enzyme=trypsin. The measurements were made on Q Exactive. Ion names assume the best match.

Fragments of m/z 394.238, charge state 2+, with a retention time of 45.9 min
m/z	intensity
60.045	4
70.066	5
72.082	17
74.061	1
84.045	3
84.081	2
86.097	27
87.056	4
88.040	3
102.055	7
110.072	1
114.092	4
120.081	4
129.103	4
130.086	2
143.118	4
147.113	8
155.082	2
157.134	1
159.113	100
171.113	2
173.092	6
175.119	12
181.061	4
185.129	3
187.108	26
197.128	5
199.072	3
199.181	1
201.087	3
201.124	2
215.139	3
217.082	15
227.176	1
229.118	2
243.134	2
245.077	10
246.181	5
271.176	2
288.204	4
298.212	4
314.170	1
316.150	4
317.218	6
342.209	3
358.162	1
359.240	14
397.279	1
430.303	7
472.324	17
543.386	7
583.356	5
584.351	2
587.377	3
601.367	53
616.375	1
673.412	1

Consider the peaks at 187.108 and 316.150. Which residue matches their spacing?
The interval measures 129.042 and matches glutamate (E), residue mass 129.043.

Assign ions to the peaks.
175.119  y1
288.204  y2
359.240  y3
472.324  y4
601.367  y5
187.108  b2
316.150  b3
271.176  y2-NH3
583.356  y5-H2O
60.045  a1
159.113  a2
157.134  internal IA-CO
185.129  internal IA
201.124  internal VE-CO
215.139  internal EI-CO
229.118  internal VE
243.134  internal EI
298.212  internal IAL
314.170  internal EIA
72.082  immonium V
84.045  immonium E-H2O
86.097  immonium L/I
102.055  immonium E

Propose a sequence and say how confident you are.
SVEIALR
Probability correct: 0.98
Competing matches: none

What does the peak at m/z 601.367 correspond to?
That's y5 at m/z 601.367, in other words the last 5 residues (EIALR), charge 1+.

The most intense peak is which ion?
The ion a2 gives the peak at m/z 159.113; it corresponds to the first 2 residues (SV), charge 1+, minus CO.

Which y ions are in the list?
y1, y2, y3, y4 and y5.